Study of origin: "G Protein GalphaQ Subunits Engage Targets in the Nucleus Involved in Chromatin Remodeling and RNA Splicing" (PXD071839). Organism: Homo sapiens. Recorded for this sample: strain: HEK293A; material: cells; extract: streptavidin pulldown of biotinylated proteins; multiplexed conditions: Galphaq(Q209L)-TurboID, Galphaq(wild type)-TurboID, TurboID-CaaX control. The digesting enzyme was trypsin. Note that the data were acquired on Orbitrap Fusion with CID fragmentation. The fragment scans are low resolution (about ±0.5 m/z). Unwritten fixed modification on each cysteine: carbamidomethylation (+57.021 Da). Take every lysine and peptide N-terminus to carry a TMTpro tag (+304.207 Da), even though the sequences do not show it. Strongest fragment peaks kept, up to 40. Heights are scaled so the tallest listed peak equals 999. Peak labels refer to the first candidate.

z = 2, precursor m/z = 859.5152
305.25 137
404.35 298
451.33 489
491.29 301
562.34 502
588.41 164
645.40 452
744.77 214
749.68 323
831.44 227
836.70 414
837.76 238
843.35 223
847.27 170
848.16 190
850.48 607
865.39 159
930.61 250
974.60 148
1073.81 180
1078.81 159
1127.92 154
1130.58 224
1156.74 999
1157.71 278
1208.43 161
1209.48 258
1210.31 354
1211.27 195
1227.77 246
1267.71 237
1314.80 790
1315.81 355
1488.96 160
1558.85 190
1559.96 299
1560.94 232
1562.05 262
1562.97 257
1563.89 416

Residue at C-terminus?
Lysine, i.e. K.

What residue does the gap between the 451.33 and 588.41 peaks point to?
For a gap of 137.08, the match is histidine (H), with residue mass 137.06.

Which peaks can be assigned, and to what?
- y1 +K, 451.33
- y2 +H, 588.41
- y3 +G, 645.40
- y5 +SV, 831.44
- y6 +V, 930.61
- y8 +PE, 1156.74
- y9 +A, 1227.77
- y10 +S, 1314.80
- b1 +V, 404.35
- b2 +S, 491.29
- b3 +A, 562.34
- b7, 974.60
- b9 +VG, 1130.58
- b10 +H, 1267.71
- precursor-H2O^2, 850.48
- y8 13C, 1157.71
- y10 13C, 1315.81

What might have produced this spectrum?
VSAPEVSVGHK, probability 99%